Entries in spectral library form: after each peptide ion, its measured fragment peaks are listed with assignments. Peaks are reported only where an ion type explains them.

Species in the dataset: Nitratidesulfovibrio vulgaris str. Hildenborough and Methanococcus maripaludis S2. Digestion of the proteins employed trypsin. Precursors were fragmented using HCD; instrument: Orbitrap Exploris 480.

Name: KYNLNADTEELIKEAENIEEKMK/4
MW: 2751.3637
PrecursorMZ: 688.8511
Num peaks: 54
102.055 47 imm. E
104.053 10 imm. M
129.103 96 y1-H2O
136.076 20 imm. Y
147.113 15 y1
200.140 14 int NL-CO
228.136 10 int NL
231.099 11 int TE
243.136 9 int EL
278.155 14 y2
406.253 8 y3
446.236 9 y7++
458.224 10 int KEAE
460.728 11 b8++
516.243 9 b9-H2O++
519.299 19 b4
535.293 32 y4
616.312 20 b5-NH3
633.339 17 b5
664.337 100 y5
674.846 35 y11++
684.353 14 precursor-H2O++++
684.598 19 precursor-NH3++++
684.844 17 precursor-NH3++++ 13C
704.378 17 b6
731.388 36 y12++
777.423 21 y6
779.423 10 y13-NH3++
787.930 36 y13++
819.405 46 b7
831.426 14 b14++
843.443 12 y14-H2O++
843.942 15 y14-NH3++
852.451 40 y14++
866.946 12 b15++
891.463 16 y7
902.440 13 b8-H2O
908.466 12 y15-NH3++
916.975 29 y15++
920.451 23 b8
931.469 23 b16++
967.498 24 y16++
979.984 15 b17-NH3++
988.490 34 b17++
1016.502 10 y17-NH3++
1025.007 19 y17++
1049.495 23 b9
1091.540 14 y9
1117.561 10 y19++
1178.536 23 b10
1220.582 15 y10
1291.621 16 b11
1348.694 9 y11
1404.708 18 b12
Estimated confidence: 0.99

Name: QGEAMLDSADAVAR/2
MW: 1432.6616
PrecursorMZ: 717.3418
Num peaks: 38
101.071 8 a1
102.055 5 imm. E
104.053 3 imm. M
158.093 4 a2
168.078 6 b2-H2O
169.061 6 b2-NH3
175.120 12 y1
186.088 12 b2
201.088 6 int EA
246.156 7 y2
258.109 5 int GEA
297.121 11 b3-H2O
298.104 26 b3-NH3
315.131 22 b3
345.224 4 y3
368.158 12 b4-H2O
369.142 69 b4-NH3
386.168 8 b4
416.264 24 y4
499.194 5 b5-H2O
500.182 18 b5-NH3
517.208 4 b5
531.294 8 y5
602.329 15 y6
612.287 3 b6-H2O
613.268 4 b6-NH3
689.361 52 y7
708.336 90 precursor-H2O++
727.311 5 b7-H2O
786.370 4 y8-H2O
804.388 97 y8
899.463 4 y9-H2O
917.473 100 y9
1000.417 3 b10-H2O
1048.515 45 y10
1119.552 38 y11
1248.590 12 y12
1305.610 11 y13
Estimated confidence: 0.99